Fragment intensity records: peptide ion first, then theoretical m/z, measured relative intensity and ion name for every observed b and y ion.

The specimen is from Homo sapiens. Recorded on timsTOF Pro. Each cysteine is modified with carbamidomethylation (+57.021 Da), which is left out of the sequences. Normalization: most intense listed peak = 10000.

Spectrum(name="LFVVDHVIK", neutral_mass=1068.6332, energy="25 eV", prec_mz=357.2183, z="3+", ions={260.197: (9458, "y2"), 355.713: (10000, "y6^2"), 359.265: (6523, "y3"), 496.324: (6958, "y4"), 611.351: (8042, "y5"), 710.420: (7720, "y6"), 711.382: (5107, "b6"), 809.488: (3696, "y7")})

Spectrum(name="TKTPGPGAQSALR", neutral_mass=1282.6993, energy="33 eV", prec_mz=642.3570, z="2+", ions={331.198: (8452, "b3"), 446.272: (8027, "y4"), 574.331: (1549, "y5"), 702.389: (8169, "y7"), 799.442: (10000, "y8"), 953.516: (7607, "y10")})

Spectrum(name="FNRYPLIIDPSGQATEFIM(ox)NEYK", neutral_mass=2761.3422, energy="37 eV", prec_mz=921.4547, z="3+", ions={310.176: (6890, "y2"), 339.672: (5332, "b5^2"), 396.214: (7407, "b6^2"), 407.194: (4592, "y6^2"), 418.220: (3926, "b3"), 439.219: (2148, "y3"), 452.756: (7036, "b7^2"), 480.728: (5557, "y7^2"), 509.298: (10000, "b8^2"), 545.250: (5186, "y8^2"), 553.262: (2666, "y4"), 566.811: (4814, "b9^2"), 581.283: (5332, "b4"), 595.774: (6221, "y9^2"), 615.338: (3555, "b10^2"), 631.292: (1630, "y10^2"), 658.854: (3999, "b11^2"), 687.364: (7632, "b12^2"), 695.321: (4888, "y11^2"), 700.297: (4741, "y5"), 723.832: (5405, "y12^2"), 751.394: (5630, "b13^2"), 786.912: (5332, "b14^2"), 791.420: (4519, "b6"), 813.381: (6519, "y6"), 815.875: (7407, "y14^2"), 837.436: (6592, "b15^2"), 873.388: (5630, "y15^2"), 901.957: (3555, "b16^2"), 904.504: (7334, "b7"), 929.930: (7261, "y16^2"), 960.450: (4443, "y7"), 975.491: (5405, "b17^2"), 986.472: (3777, "y17^2"), 1017.588: (3408, "b8"), 1032.033: (3110, "b18^2"), 1089.492: (3630, "y8"), 1132.615: (3408, "b9"), 1173.072: (3926, "y20^2"), 1190.540: (1777, "y9"), 1227.094: (1777, "b21^2"), 1261.577: (1482, "y10"), 1308.626: (889, "b22^2"), 1389.635: (3999, "y11"), 1630.742: (3110, "y14")})

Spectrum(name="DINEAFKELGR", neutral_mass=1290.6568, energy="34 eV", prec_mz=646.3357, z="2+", ions={229.118: (2573, "b2"), 343.161: (8120, "b3"), 345.224: (10000, "y3"), 472.204: (6235, "b4"), 474.267: (5249, "y4"), 543.241: (3169, "b5"), 602.362: (7622, "y5"), 690.309: (3862, "b6"), 749.430: (5444, "y6"), 818.404: (2377, "b7"), 820.468: (7822, "y7"), 949.510: (5146, "y8"), 1063.553: (6831, "y9")})

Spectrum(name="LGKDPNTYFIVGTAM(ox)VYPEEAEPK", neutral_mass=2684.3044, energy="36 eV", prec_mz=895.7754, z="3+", ions={444.245: (4597, "y4"), 575.301: (7471, "b10^2"), 604.779: (4827, "y10^2"), 625.330: (5977, "b6"), 702.330: (5059, "y6"), 726.378: (2529, "b7"), 739.388: (5518, "b14^2"), 768.866: (10000, "y14^2"), 799.383: (7930, "y7"), 862.440: (8276, "b16^2"), 889.441: (8623, "b8"), 943.971: (9424, "b17^2"), 962.447: (5977, "y8"), 1036.510: (5747, "b9"), 1061.515: (4712, "y9"), 1149.594: (4597, "b10"), 1208.550: (7241, "y10"), 1279.588: (1265, "y11")})

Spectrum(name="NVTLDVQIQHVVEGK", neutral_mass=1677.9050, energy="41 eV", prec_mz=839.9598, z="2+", ions={204.134: (1726, "y2"), 214.119: (4880, "b2"), 315.166: (8271, "b3"), 333.177: (3809, "y3"), 432.245: (7681, "y4"), 531.314: (4822, "y5"), 543.277: (3809, "b5"), 642.346: (3928, "b6"), 668.373: (10000, "y6"), 770.404: (3333, "b7"), 796.431: (4346, "y7"), 909.515: (3870, "y8"), 1037.574: (4167, "y9"), 1136.642: (1726, "y10"), 1247.674: (1428, "b11"), 1251.669: (1488, "y11"), 1346.743: (2559, "b12"), 1364.753: (3333, "y12")})

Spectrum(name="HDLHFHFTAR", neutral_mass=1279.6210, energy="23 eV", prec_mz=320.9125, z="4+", ions={246.156: (3545, "y2"), 253.093: (6636, "b2"), 347.204: (10000, "y3"), 366.177: (6182, "b3"), 394.185: (4910, "b6^2"), 494.272: (6001, "y4"), 503.236: (3274, "b4"), 631.331: (5000, "y5")})

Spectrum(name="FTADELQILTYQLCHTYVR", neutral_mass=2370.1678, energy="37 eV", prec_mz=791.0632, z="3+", ions={249.123: (1111, "b2"), 435.187: (4141, "b4"), 437.251: (8184, "y3"), 538.298: (5757, "y4"), 564.230: (4849, "b5"), 670.824: (9194, "y10^2"), 675.357: (4041, "y5"), 677.314: (4141, "b6"), 727.366: (7881, "y11^2"), 783.909: (7373, "y12^2"), 835.388: (3333, "y6"), 847.938: (8887, "y13^2"), 904.480: (6162, "y14^2"), 917.446: (5254, "b15^2"), 948.472: (3635, "y7"), 1026.515: (6265, "y16^2"), 1031.541: (10000, "b9"), 1062.033: (5757, "y17^2"), 1076.531: (1111, "y8"), 1112.557: (5151, "y18^2"), 1239.594: (6060, "y9"), 1340.642: (3635, "y10"), 1566.810: (1212, "y12")})

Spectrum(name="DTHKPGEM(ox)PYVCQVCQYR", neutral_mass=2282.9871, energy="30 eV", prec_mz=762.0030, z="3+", ions={338.182: (6304, "y2"), 354.141: (5713, "b3"), 456.698: (4729, "b8^2"), 466.241: (3054, "y3"), 482.236: (9458, "b4"), 505.224: (3645, "b9^2"), 507.218: (3203, "y7^2"), 556.752: (1182, "y8^2"), 586.756: (6997, "b10^2"), 626.271: (5171, "y4"), 636.290: (10000, "b11^2"), 636.310: (1724, "b6"), 686.810: (8081, "y10^2"), 716.305: (7388, "b12^2"), 725.340: (3794, "y5"), 765.353: (1970, "b7"), 780.334: (4482, "b13^2"), 829.869: (3940, "b14^2"), 853.398: (2610, "y6"), 901.887: (5469, "y14^2"), 909.884: (2856, "b15^2"), 912.388: (3398, "b8"), 965.934: (3547, "y15^2"), 973.913: (2710, "b16^2"), 1013.429: (3989, "y7"), 1034.464: (3547, "y16^2"), 1055.445: (3843, "b17^2"), 1112.498: (1823, "y8"), 1172.504: (2266, "b10"), 1271.573: (1281, "b11"), 1275.561: (2020, "y9"), 1372.614: (1970, "y10")})

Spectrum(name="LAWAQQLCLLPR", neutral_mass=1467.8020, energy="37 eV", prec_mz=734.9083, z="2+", ions={272.172: (9302, "y2"), 371.208: (7368, "b3"), 385.256: (4468, "y3"), 442.245: (3401, "b4"), 498.340: (6265, "y4"), 570.303: (3501, "b5"), 658.370: (8301, "y5"), 698.362: (767, "b6"), 771.455: (10000, "y6"), 811.446: (1566, "b7"), 899.513: (7334, "y7"), 971.477: (1600, "b8"), 1027.572: (4500, "y8"), 1084.561: (1600, "b9"), 1098.609: (4199, "y9"), 1197.645: (1934, "b10"), 1284.688: (800, "y10"), 1355.725: (967, "y11")})

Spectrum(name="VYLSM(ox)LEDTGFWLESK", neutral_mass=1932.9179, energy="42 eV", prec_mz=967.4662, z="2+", ions={234.145: (4246, "y2"), 263.139: (4727, "b2"), 363.187: (5273, "y3"), 376.223: (7739, "b3"), 463.255: (4521, "b4"), 476.271: (10000, "y4"), 610.291: (3357, "b5"), 662.351: (8770, "y5"), 723.375: (6025, "b6"), 809.419: (1576, "y6"), 852.417: (1576, "b7"), 866.441: (891, "y7"), 967.444: (2739, "b8"), 967.488: (4246, "y8"), 1082.515: (1576, "y9"), 1211.558: (1781, "y10"), 1324.642: (3220, "y11"), 1558.709: (1849, "y13"), 1571.745: (1506, "b13")})

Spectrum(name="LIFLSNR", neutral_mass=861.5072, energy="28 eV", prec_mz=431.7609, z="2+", ions={289.162: (2795, "y2"), 374.244: (768, "b3"), 376.194: (1240, "y3"), 489.278: (2952, "y4"), 636.346: (10000, "y5"), 749.430: (1201, "y6")})

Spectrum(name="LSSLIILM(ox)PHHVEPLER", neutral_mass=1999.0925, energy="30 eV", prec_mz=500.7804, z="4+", ions={401.239: (6377, "b4"), 417.246: (797, "y3"), 440.238: (3696, "y7^2"), 508.767: (5220, "y8^2"), 514.298: (5288, "y4"), 514.324: (3044, "b5"), 557.294: (9131, "y9^2"), 561.323: (3984, "b10^2"), 627.408: (2827, "b6"), 629.852: (3623, "b11^2"), 630.811: (6016, "y10^2"), 643.341: (3623, "y5"), 679.387: (724, "b12^2"), 687.353: (4131, "y11^2"), 742.409: (10000, "y6"), 743.895: (6958, "y12^2"), 879.468: (6738, "y7"), 1016.527: (797, "y8"), 1113.580: (2827, "y9"), 1260.615: (2610, "y10")})

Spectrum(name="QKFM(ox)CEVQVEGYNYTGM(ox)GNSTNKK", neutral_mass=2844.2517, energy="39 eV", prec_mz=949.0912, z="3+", ions={389.251: (8120, "y3"), 404.229: (4358, "b3"), 476.729: (9570, "y9^2"), 490.298: (4614, "y4"), 527.253: (4700, "y10^2"), 534.236: (10000, "b8^2"), 551.265: (3760, "b4"), 583.770: (6494, "b9^2"), 608.785: (3760, "y11^2"), 648.292: (6323, "b10^2"), 665.806: (5557, "y12^2"), 691.373: (2991, "y6"), 711.295: (4187, "b5"), 747.338: (5811, "y13^2"), 748.395: (8462, "y7"), 775.849: (5386, "y14^2"), 815.355: (5981, "b13^2"), 840.338: (7349, "b6"), 840.370: (8633, "y15^2"), 889.904: (4187, "y16^2"), 939.406: (4700, "b7"), 952.452: (3247, "y9"), 953.934: (2222, "y17^2"), 975.922: (5298, "b16^2"), 1003.468: (6240, "y18^2"), 1053.499: (4187, "y10"), 1067.465: (3931, "b8"), 1067.989: (3333, "y19^2"), 1077.950: (9658, "b18^2"), 1148.004: (7437, "y20^2"), 1216.563: (4016, "y11"), 1221.522: (6323, "y21^2"), 1295.056: (7266, "y22^2"), 1295.576: (854, "b10"), 1679.733: (6665, "y15")})